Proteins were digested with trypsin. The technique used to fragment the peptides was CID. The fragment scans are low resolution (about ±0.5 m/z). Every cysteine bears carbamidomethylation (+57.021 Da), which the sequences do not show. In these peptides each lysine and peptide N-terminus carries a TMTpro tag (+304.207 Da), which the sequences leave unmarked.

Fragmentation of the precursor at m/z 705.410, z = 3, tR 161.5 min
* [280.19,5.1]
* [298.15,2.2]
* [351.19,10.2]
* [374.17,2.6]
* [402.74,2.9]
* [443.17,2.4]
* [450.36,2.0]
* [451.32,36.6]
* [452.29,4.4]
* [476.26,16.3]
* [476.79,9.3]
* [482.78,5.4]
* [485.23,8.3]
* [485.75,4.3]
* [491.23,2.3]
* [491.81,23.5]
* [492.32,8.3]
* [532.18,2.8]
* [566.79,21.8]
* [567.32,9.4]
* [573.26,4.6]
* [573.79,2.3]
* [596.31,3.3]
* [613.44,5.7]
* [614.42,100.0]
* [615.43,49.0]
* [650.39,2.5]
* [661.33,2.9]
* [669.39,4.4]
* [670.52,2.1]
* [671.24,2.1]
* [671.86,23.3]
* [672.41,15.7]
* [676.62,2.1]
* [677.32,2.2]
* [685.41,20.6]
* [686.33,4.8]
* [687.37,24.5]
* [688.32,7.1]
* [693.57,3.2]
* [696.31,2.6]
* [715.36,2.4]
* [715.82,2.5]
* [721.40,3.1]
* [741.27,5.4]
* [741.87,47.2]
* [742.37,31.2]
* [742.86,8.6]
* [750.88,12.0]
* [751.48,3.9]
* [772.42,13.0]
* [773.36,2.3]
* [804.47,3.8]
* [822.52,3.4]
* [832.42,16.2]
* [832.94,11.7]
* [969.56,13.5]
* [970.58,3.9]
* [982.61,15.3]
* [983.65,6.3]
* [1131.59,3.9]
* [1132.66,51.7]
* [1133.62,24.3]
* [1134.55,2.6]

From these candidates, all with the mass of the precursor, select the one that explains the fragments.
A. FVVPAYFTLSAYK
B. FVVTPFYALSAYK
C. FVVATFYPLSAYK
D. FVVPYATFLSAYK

Option C.

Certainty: 0.99
Fragment ions:
- y1, 451.32
- y2, 614.42
- y3, 685.41
- y4, 772.42
- y6, 982.61
- y6^2, 491.81
- y7^2, 573.26
- b3, 650.39
- b4, 721.40
- b5, 822.52
- b6, 969.56
- b6^2, 485.23
- b7, 1132.66
- b7^2, 566.79
- b9^2, 671.86
- b10^2, 715.36
- b11^2, 750.88
- b12^2, 832.94
- b5-H2O, 804.47
- b6-H2O^2, 476.26
- b11-H2O^2, 741.87
- y3+i, 686.33
- y4+i, 773.36
- b6+i, 970.58
- y6+i, 983.65
- b7+i, 1133.62